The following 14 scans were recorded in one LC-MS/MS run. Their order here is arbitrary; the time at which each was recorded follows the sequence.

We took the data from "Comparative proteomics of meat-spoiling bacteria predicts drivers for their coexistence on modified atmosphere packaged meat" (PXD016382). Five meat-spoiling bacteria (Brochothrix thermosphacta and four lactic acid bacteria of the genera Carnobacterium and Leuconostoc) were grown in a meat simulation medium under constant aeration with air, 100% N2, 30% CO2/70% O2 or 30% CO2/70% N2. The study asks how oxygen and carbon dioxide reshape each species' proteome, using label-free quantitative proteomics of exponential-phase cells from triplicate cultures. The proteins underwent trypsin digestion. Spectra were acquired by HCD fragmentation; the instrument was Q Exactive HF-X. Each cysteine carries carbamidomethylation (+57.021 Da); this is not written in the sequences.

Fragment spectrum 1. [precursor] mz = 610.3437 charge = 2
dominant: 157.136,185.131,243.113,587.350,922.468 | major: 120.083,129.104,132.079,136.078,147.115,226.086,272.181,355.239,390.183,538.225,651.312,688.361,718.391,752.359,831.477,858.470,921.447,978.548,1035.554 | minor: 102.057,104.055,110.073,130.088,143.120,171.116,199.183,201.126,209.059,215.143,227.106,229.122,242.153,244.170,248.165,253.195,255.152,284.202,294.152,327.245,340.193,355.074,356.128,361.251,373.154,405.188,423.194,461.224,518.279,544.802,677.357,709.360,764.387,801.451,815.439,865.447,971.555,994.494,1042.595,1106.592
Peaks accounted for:
- 147.115: y1+
- 294.152: y2+
- 423.194: y3+
- 538.225: y4+
- 651.312: y5+
- 752.359: y6+
- 865.447: y7+
- 922.468: y8+
- 1035.554: y9+
- 518.279: y9++
- 1106.592: y10+
- 185.131: b2+
- 355.239: b4+
- 129.104: y1-H2O+
- 130.088: y1-NH3+
- 405.188: y3-H2O+
- 688.361: y6-CH4SO+
- 801.451: y7-CH4SO+
- 858.470: y8-CH4SO+
- 971.555: y9-CH4SO+
- 1042.595: y10-CH4SO+
- 157.136: a2+
- 327.245: a4+
- 242.153: AIG internal
- 284.202: IGL internal
- 102.057: Imm-E
- 104.055: Imm-M
Peptide: IAIGLTLDEM[Oxidation]K
Assignment confidence: 99%
Also possible: none found
Likely also present: NQFIMPEITK [z=2] - b2+ 243.113, y2+ 248.165, y3+ 361.251, b3+ 390.183, y5+ 587.350, y6+ 718.391, y7+ 831.477, y8+ 978.548
tR = 50.7 min

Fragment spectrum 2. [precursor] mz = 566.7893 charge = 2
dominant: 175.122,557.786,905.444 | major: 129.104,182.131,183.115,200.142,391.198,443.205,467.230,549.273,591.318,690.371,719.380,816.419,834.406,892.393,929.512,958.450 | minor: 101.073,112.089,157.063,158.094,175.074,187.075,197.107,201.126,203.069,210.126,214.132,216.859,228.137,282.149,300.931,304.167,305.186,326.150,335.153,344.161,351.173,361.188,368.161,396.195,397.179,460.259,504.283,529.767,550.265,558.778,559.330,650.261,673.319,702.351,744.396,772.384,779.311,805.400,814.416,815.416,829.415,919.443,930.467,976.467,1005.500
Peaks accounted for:
- 175.122: y1+
- 304.167: y2+
- 361.188: y3+
- 460.259: y4+
- 559.330: y5+
- 690.371: y6+
- 805.400: y7+
- 919.443: y8+
- 214.132: b2+
- 443.205: b4+
- 673.319: b6+
- 772.384: b7+
- 829.415: b8+
- 958.450: b9+
- 158.094: y1-NH3+
- 344.161: y3-NH3+
- 529.767: y9-NH3++
- 197.107: b2-NH3+
- 744.396: a7+
- 557.786: precursor-H2O++
- 112.089: Imm-R-NH3
Peptide: GRNDMVVGER
Assignment confidence: 99%
Also possible: none found
tR = 27.3 min

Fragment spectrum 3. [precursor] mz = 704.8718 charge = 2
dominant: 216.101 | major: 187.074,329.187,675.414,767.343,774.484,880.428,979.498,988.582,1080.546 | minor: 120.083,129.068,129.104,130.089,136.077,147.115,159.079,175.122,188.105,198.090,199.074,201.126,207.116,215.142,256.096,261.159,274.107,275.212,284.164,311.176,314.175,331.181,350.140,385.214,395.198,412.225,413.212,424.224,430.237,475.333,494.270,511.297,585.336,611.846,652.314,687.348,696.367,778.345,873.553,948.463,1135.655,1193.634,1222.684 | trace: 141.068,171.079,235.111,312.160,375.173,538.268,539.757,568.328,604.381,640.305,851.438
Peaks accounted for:
- 147.115: y1+
- 261.159: y2+
- 424.224: y3+
- 538.268: y4+
- 652.314: y5+
- 767.343: y6+
- 880.428: y7+
- 979.498: y8+
- 1080.546: y9+
- 1193.634: y10+
- 216.101: b2+
- 329.187: b3+
- 430.237: b4+
- 129.104: y1-H2O+
- 130.089: y1-NH3+
- 375.173: y6-H2O++
- 198.090: b2-H2O+
- 199.074: b2-NH3+
- 311.176: b3-H2O+
- 312.160: b3-NH3+
- 412.225: b4-H2O+
- 413.212: b4-NH3+
- 511.297: b5-H2O+
- 188.105: a2+
- 201.126: TV internal
- 215.142: LT internal
- 136.077: Imm-Y
Peptide: TNLTVLDNNYNK
Assignment confidence: 90%
Also possible: none found
tR = 42.4 min

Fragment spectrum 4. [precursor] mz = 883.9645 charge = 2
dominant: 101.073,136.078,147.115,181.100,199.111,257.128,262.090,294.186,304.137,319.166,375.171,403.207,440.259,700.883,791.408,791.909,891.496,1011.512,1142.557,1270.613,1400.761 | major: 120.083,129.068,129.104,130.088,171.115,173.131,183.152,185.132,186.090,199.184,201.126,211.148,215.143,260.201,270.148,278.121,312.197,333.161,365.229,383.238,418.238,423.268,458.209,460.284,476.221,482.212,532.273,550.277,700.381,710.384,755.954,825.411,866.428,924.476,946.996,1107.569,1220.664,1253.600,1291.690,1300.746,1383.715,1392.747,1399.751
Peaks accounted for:
- 147.115: y1+
- 260.201: y2+
- 423.268: y3+
- 891.496: y7+
- 1107.569: y9+
- 1220.664: y10+
- 1291.690: y11+
- 1392.747: y12+
- 262.090: b2+
- 375.171: b3+
- 476.221: b4+
- 129.104: y1-H2O+
- 130.088: y1-NH3+
- 458.209: b4-H2O+
- 136.078: Imm-Y
Peptide: M[Oxidation]NLTAITDPEEIYLK
Assignment confidence: 99%
Also possible: none found
Likely also present: IAPTIQMSVDTADYLK [z=2] - b2+ 185.132, y6+ 710.384, y7+ 825.411, y8+ 924.476, y9+ 1011.512, y10+ 1142.557, y11+ 1270.613
tR = 54.5 min

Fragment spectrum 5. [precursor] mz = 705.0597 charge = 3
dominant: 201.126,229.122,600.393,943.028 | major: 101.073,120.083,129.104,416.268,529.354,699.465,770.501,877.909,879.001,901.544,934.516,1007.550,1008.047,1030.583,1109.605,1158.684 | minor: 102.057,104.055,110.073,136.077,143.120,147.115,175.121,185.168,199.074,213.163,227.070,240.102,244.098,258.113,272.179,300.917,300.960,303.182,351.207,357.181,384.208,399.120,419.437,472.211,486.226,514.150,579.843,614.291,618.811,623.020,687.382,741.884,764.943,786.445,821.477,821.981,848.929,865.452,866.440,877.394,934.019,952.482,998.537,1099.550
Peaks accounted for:
- 175.121: y1+
- 303.182: y2+
- 416.268: y3+
- 529.354: y4+
- 600.393: y5+
- 699.465: y6+
- 770.501: y7+
- 901.544: y8+
- 1030.583: y9+
- 1158.684: y10+
- 579.843: y10++
- 764.943: y13++
- 821.477: y14++
- 879.001: y15++
- 943.028: y16++
- 1007.550: y17++
- 229.122: b2+
- 357.181: b3+
- 472.211: b4+
- 934.019: y16-H2O++
- 934.516: y16-NH3++
- 998.537: y17-H2O++
- 201.126: a2+
- 240.102: EQ-H2O internal
- 244.098: QD internal
- 258.113: EQ internal
- 486.226: EQDI internal
- 101.073: Imm-Q
- 102.057: Imm-E
- 104.055: Imm-M
- 821.981: y14++ 13C
- 1008.047: y17++ 13C
Peptide: VEQDIEQIKEMAVALLQR
Assignment confidence: 99%
Also possible: none found
tR = 63.5 min

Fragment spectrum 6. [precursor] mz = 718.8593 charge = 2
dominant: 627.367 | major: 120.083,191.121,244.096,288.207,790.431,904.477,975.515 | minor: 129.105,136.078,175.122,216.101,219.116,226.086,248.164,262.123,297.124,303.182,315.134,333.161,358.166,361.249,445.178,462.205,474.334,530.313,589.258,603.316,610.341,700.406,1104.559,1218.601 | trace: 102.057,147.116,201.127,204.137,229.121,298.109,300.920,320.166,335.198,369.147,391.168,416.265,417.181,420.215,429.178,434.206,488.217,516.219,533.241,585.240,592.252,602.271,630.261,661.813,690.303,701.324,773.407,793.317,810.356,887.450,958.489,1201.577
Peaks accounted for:
- 175.122: y1+
- 303.182: y2+
- 416.265: y3+
- 530.313: y4+
- 627.367: y5+
- 790.431: y6+
- 904.477: y7+
- 975.515: y8+
- 1104.559: y9+
- 1218.601: y10+
- 219.116: b2+
- 333.161: b3+
- 462.205: b4+
- 533.241: b5+
- 810.356: b7+
- 610.341: y5-NH3+
- 773.407: y6-NH3+
- 887.450: y7-NH3+
- 958.489: y8-NH3+
- 1201.577: y10-NH3+
- 445.178: b4-NH3+
- 516.219: b5-NH3+
- 630.261: b6-NH3+
- 191.121: a2+
- 434.206: a4+
- 216.101: NE-CO internal
- 226.086: NE-H2O internal
- 244.096: NE internal
- 262.123: FN internal
- 297.124: NEA-H2O internal
- 315.134: NEA internal
- 391.168: FNE internal
- 429.178: NEAN internal
- 102.057: Imm-E
- 120.083: Imm-F
- 136.078: Imm-Y
Peptide: AFNEANYPNLQR
Assignment confidence: 99%
Also possible: none found
tR = 40.5 min

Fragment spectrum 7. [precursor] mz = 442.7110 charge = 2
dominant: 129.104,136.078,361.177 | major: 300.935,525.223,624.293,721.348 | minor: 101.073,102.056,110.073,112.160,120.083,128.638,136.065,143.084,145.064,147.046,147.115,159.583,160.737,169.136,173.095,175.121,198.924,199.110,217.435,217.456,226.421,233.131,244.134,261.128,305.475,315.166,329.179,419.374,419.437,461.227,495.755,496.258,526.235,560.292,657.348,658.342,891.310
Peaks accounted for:
- 147.115: y1+
- 525.223: y4+
- 624.293: y5+
- 721.348: y6+
- 361.177: y6++
- 261.128: b2+
- 129.104: y1-H2O+
- 461.227: y4-CH4SO+
- 560.292: y5-CH4SO+
- 657.348: y6-CH4SO+
- 329.179: y6-CH4SO++
- 233.131: a2+
- 136.078: Imm-Y
Peptide: YPVCM[Oxidation]AK
Assignment confidence: 95%
Also possible: none found
tR = 25.5 min

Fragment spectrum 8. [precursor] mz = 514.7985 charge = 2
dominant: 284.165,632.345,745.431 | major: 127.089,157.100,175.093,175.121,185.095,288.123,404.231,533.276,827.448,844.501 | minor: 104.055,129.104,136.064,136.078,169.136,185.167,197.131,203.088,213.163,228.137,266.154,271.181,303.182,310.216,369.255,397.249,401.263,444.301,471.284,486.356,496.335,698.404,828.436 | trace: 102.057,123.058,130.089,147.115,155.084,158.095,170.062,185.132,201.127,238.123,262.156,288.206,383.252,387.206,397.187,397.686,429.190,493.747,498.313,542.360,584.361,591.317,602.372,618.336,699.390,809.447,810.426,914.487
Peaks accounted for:
- 175.121: y1+
- 303.182: y3+
- 404.231: y4+
- 533.276: y5+
- 632.345: y6+
- 745.431: y7+
- 844.501: y8+
- 471.284: y9++
- 185.095: b2+
- 284.165: b3+
- 397.249: b4+
- 158.095: y1-NH3+
- 387.206: y4-NH3+
- 266.154: b3-H2O+
- 157.100: a2+
- 369.255: a4+
- 169.136: PV-CO internal
- 185.167: VI-CO internal
- 197.131: PV internal
- 213.163: VI internal
- 288.123: ETG internal
- 310.216: PVI internal
- 102.057: Imm-E
Peptide: SPVIVETGAR
Assignment confidence: 99%
Also possible: none found
tR = 34.2 min

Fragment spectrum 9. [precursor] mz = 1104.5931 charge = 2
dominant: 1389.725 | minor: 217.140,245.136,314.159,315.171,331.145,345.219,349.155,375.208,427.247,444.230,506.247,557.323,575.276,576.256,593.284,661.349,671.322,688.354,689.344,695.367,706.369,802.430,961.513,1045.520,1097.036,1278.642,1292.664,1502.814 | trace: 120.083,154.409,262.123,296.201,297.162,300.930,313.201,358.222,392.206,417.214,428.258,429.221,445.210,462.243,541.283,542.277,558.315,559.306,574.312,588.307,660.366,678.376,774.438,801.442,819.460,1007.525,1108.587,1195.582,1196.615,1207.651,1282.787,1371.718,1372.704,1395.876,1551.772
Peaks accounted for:
- 345.219: y3+
- 588.307: y5+
- 961.513: y8+
- 1108.587: y9+
- 1292.664: y11+
- 1389.725: y12+
- 695.367: y12++
- 1502.814: y13+
- 245.136: b2+
- 392.206: b3+
- 506.247: b4+
- 593.284: b5+
- 706.369: b6+
- 819.460: b7+
- 1371.718: y12-H2O+
- 1372.704: y12-NH3+
- 575.276: b5-H2O+
- 576.256: b5-NH3+
- 688.354: b6-H2O+
- 689.344: b6-NH3+
- 801.442: b7-H2O+
- 802.430: b7-NH3+
- 217.140: a2+
- 678.376: a6+
- 262.123: FN internal
- 297.162: NSI-H2O internal
- 315.171: NSI internal
- 331.145: FNS-H2O internal
- 349.155: FNS internal
- 375.208: IFN internal
- 428.258: NSIL internal
- 429.221: PPSF internal
- 462.243: IFNS internal
- 120.083: Imm-F
Peptide: MIFNSILPPSFPYLNEPTK
Assignment confidence: 99%
Also possible: none found
tR = 65.8 min

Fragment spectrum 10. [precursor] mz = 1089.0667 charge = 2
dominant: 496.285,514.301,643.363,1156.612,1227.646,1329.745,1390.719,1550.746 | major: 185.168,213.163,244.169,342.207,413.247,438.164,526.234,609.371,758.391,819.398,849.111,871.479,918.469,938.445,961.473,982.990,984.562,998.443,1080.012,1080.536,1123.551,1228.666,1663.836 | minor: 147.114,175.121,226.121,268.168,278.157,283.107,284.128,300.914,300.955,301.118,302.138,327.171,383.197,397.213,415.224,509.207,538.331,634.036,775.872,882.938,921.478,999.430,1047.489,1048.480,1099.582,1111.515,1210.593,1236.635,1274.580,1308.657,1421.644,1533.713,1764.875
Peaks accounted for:
- 147.114: y1+
- 244.169: y2+
- 643.363: y5+
- 758.391: y6+
- 871.479: y7+
- 984.562: y8+
- 1099.582: y9+
- 1156.612: y10+
- 1227.646: y11+
- 1390.719: y12+
- 1550.746: y13+
- 775.872: y13++
- 1663.836: y14+
- 1764.875: y15+
- 882.938: y15++
- 918.469: y16++
- 982.990: y17++
- 213.163: b2+
- 342.207: b3+
- 413.247: b4+
- 514.301: b5+
- 1533.713: y13-NH3+
- 496.285: b5-H2O+
- 609.371: b6-H2O+
- 185.168: a2+
- 1080.536: precursor-NH3++
- 284.128: EAT-H2O internal
- 302.138: EAT internal
- 415.224: EATI internal
Peptide: IVEATICYAGDILDENRPK
Assignment confidence: 99%
Also possible: none found
tR = 52.8 min

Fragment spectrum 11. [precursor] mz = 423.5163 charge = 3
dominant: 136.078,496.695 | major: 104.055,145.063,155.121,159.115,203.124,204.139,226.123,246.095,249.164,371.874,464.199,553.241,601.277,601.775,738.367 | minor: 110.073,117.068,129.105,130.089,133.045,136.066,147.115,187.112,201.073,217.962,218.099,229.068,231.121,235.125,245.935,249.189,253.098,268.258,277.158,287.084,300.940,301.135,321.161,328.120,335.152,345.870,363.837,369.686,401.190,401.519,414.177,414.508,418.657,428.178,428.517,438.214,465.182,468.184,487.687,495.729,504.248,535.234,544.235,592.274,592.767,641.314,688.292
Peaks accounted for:
- 335.152: y2+
- 464.199: y3+
- 301.135: y4++
- 688.292: y5+
- 468.184: y7++
- 496.695: y8++
- 553.241: y9++
- 277.158: b2+
- 487.687: y8-H2O++
- 544.235: y9-H2O++
- 249.164: a2+
- 110.073: Imm-H
- 133.045: Imm-C(cam)
- 136.078: Imm-Y
Peptide: YLGSCSHECR
Assignment confidence: 99%
Also possible: none found
tR = 23.5 min

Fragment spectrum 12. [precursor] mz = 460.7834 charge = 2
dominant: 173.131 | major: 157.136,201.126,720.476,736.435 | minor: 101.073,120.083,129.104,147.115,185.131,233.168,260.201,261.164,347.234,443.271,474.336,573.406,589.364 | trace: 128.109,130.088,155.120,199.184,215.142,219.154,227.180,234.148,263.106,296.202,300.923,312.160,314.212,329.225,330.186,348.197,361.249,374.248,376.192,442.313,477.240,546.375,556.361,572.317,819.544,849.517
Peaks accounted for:
- 147.115: y1+
- 260.201: y2+
- 361.249: y3+
- 474.336: y4+
- 589.364: y5+
- 736.435: y6+
- 849.517: y7+
- 185.131: b2+
- 129.104: y1-H2O+
- 130.088: y1-NH3+
- 157.136: a2+
- 376.192: LFD internal
- 477.240: FDLT internal
- 120.083: Imm-F
Peptide: ALFDLTIK
Assignment confidence: 99%
Also possible: none found
tR = 56.4 min

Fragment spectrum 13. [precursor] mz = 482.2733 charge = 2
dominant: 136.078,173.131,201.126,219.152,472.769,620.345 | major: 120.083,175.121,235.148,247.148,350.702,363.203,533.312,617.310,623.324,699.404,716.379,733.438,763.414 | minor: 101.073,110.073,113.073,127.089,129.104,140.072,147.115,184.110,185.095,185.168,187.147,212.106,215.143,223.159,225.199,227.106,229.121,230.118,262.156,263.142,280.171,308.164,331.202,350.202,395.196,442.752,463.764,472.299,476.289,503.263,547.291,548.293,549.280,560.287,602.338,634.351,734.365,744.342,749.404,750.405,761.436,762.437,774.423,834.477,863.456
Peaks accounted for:
- 175.121: y1+
- 262.156: y2+
- 363.203: y3+
- 476.289: y4+
- 533.312: y5+
- 620.345: y6+
- 733.438: y7+
- 834.477: y8+
- 230.118: b2+
- 602.338: y6-H2O+
- 212.106: b2-H2O+
- 101.073: a1+
- 472.769: precursor-H2O++
Peptide: QTLSGITSR with an M+1 precursor
Assignment confidence: 90%
Also possible: TVTLM[Oxidation]APSK (confidence 5%)
More than one sequence is compatible with the scan.
tR = 33.4 min

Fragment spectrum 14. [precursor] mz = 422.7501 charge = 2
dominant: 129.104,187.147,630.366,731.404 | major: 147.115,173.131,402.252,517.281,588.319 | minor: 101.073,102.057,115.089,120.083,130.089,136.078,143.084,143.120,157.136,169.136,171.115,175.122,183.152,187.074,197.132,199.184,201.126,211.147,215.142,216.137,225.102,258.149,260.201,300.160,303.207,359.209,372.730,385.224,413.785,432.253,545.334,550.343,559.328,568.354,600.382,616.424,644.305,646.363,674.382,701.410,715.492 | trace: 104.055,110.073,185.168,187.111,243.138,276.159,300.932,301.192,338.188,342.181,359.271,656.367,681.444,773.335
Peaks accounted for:
- 147.115: y1+
- 303.207: y3+
- 432.253: y4+
- 545.334: y5+
- 674.382: y6+
- 731.404: y7+
- 171.115: b2+
- 300.160: b3+
- 129.104: y1-H2O+
- 130.089: y1-NH3+
- 656.367: y6-H2O+
- 143.120: a2+
- 102.057: Imm-E
Peptide: IGEIEGVK
Assignment confidence: 99%
Also possible: none found
Likely also present: AASKPIIADGGIR [z=3] - b2+ 143.084, y1+ 175.122, y4+ 402.252, y5+ 517.281, b6+ 568.354, y6+ 588.319, b7+ 681.444
tR = 34.8 min